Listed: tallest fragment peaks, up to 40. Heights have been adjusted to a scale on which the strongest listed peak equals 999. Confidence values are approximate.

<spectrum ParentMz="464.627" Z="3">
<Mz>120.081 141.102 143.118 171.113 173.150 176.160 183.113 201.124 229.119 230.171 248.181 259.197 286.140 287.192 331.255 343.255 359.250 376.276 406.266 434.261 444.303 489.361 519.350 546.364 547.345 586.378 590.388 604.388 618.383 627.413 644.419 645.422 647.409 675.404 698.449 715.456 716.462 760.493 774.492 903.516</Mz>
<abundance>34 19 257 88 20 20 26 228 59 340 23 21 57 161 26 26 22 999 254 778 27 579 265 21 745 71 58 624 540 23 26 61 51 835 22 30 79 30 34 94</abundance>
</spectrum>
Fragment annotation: y1 +K[+229.1629] = 376.276, y2 +L = 489.361, y3 +D = 604.388, y5 +GI = 774.492, b1 +[+229.1629]-G = 287.192, b2 +F = 434.261, b3 +I = 547.345, b4 +A = 618.383, b5 +G = 675.404, b7 +ID = 903.516, y1-NH3 = 359.250, y3-H2O = 586.378, a1 = 259.197, a2 = 406.266, a3 = 519.350, a4 = 590.388, a5 = 647.409, internal GI-CO = 143.118, internal GI = 171.113, internal ID-CO = 201.124, internal ID = 229.119, internal GID = 286.140, imm. F = 120.081, cleaved tag = 230.171
Best match: [+229.1629]-GFIAGIDLK[+229.1629]
Estimated confidence: almost certain, 99%
Modified residues: a TMT 6/10/11-plex tag on the N-terminus and a TMT 6/10/11-plex tag on K9; Formula: C60[13C]8H112N12[15N]2O16; Cleavages seen: 8 of 8; Precursor neutral mass: 1390.859 Da

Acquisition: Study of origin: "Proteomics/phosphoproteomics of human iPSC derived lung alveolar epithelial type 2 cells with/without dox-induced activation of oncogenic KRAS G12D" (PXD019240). Taxonomy: Homo sapiens. Digestion was done with trypsin. Data were collected on Q Exactive HF-X. Peaks come from MaxQuant's processed lists, in which most multiply charged fragments are given as 1+.